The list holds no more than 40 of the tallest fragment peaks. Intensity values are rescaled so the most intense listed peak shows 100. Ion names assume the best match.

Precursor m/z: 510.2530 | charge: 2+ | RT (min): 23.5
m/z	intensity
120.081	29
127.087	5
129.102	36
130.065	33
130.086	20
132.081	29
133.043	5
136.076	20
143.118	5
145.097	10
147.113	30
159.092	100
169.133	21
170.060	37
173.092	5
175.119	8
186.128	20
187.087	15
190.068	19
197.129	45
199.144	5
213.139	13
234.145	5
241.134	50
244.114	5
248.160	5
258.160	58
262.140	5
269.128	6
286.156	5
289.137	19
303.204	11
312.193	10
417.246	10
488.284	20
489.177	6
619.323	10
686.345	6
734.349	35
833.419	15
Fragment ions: 159.092 [Imm-W], 258.160 [a(2)+], 129.102 [y(1)-H2O+], 734.349 [y(7)+], 147.113 [y(1)+], 130.086 [y(1)-NH3+], 488.284 [y(5)+], 833.419 [y(8)+], 303.204 [y(3)+], 417.246 [y(4)+], 619.323 [y(6)+], 286.156 [b(2)+]
ID: WVDMANGVK
Est. probability: 0.99
Mods: none
Formula: C45H70N12O13S
Theoretical neutral mass: 1018.4906 Da
Share of listed intensity explained: 44%
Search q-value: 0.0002
Order taken from the database: G7-V8

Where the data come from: Proteolysis: trypsin. The measurements used Q Exactive HF as the mass spectrometer and HCD for fragmentation.